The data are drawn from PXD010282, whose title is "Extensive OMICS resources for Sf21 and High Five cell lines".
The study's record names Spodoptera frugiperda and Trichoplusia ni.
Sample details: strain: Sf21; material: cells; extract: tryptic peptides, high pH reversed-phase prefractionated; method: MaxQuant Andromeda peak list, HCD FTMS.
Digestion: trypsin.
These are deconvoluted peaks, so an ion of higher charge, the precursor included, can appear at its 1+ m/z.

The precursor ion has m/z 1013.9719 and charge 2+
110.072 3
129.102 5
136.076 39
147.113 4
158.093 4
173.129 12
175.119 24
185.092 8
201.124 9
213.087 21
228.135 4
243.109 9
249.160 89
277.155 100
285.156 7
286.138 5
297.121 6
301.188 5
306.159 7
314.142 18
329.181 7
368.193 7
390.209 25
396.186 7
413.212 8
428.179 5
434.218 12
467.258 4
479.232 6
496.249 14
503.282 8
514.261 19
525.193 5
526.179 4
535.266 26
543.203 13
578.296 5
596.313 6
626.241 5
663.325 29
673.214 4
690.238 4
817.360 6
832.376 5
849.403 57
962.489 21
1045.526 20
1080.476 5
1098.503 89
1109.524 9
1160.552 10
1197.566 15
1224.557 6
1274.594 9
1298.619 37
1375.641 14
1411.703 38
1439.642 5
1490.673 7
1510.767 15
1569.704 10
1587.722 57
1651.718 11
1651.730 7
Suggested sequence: YLVPDTNDM[Oxidation]IWQTQMR
Posterior probability: 0.99
Alternatives: none close
Calculated monoisotopic mass: 2025.9288 Da; Error: +0.2 ppm; Intensity explained: 59%; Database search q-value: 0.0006; Observed mass: 2025.929 Da
Fragment matches: 175.119 [y1]; 306.159 [y2]; 434.218 [y3]; 535.266 [y4]; 663.325 [y5]; 849.403 [y6]; 962.489 [y7]; 1109.524 [y8]; 1224.557 [y9]; 1439.642 [y11]; 1651.718 [y13]; 277.155 [b2]; 158.093 [y1-NH3]; 832.376 [y6-NH3]; 1045.526 [y8-CH4SO]; 1160.552 [y9-CH4SO]; 1274.594 [y10-CH4SO]; 1375.641 [y11-CH4SO]; 1490.673 [y12-CH4SO]; 1587.722 [y13-CH4SO]; 817.360 [y13-H2O^2+]; 249.160 [a2]; 185.092 [internal PD-CO]; 213.087 [internal PD]; 428.179 [internal PDTN]; 543.203 [internal PDTND]; 690.238 [internal PDTNDM[Oxidation]]; 136.076 [Y immonium]